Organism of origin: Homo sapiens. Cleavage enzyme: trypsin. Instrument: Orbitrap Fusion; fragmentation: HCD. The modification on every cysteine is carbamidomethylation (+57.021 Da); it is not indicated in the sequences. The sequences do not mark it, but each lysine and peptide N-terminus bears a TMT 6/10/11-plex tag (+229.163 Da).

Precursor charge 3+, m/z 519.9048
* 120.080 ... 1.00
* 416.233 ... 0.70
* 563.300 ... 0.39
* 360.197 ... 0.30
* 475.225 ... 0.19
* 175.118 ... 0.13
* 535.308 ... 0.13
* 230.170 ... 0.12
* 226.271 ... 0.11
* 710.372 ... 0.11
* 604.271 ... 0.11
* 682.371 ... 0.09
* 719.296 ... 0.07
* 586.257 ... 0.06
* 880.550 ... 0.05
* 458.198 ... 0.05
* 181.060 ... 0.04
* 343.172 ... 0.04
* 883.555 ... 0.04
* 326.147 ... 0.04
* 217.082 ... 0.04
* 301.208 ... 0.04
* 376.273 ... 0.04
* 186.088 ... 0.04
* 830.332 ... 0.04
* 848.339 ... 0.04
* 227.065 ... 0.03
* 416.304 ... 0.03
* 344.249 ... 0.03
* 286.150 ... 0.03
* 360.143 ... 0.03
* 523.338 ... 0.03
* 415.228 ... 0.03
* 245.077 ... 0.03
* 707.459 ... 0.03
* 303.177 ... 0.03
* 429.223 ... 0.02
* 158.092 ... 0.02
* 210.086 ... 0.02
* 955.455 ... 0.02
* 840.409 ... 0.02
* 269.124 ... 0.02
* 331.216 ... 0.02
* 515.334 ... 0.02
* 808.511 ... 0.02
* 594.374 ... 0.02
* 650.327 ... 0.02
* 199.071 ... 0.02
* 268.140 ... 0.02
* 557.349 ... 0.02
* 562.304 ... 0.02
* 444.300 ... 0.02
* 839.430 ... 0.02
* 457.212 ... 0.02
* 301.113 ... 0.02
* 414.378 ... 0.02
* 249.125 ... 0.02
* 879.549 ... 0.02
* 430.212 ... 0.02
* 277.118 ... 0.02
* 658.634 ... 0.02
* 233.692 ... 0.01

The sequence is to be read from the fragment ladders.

With a charge of 3+, the precursor at m/z 519.9048 amounts to 1556.693 Da as a neutral molecule.

y series, C-terminal end first, starting from the mass of water plus a proton (19.018):
y1 175.118: +156.100 = R
y2 303.177: +128.059 = Q
y3 360.197: +57.020 = G
y4 475.225: +115.028 = possibly D
y5 604.271: +129.046 = E
y6 719.296: +115.025 = D
y7 848.339: +129.043 = E
End of the y ladder to MH+: 709.36 = residues not identified by this step

b ions, from the N-terminus, starting at a proton (1.007):
b1 301.208: +300.201 = A with the terminal +229.16
b2 416.233: +115.025 = D
b3 563.300: +147.067 = F
b4 710.372: +147.072 = F

So far the sequence reads ADFFEDE<gap 115.028>GQR, with masses in place of the unread parts.

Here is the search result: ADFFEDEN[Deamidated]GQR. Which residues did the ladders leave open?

N[Deamidated] accounts for the 115.028 gap (calc. 115.027).
Whole peptide: calculated 1556.695 Da, measured 1556.693.

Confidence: 0.99
Fragment ions: {"immonium F": 120.080, "y1-NH3": 158.092, "y1": 175.118, "GQ internal": 186.088, "ED-CO internal": 217.082, "ED-H2O internal": 227.065, "cleaved tag": 230.170, "ED internal": 245.077, "FE-CO internal": 249.125, "FE internal": 277.118, "y2-NH3": 286.150, "N[Deamidated]GQ internal": 301.113, "b1": 301.208, "y2": 303.177, "y3-NH3": 343.172, "y3": 360.197, "b2": 416.233, "y4-H2O": 457.212, "y4-NH3": 458.198, "y4": 475.225, "a3": 535.308, "b3": 563.300, "y5-H2O": 586.257, "y5": 604.271, "a4": 682.371, "b4": 710.372, "y6": 719.296, "y7-H2O": 830.332, "y7": 848.339}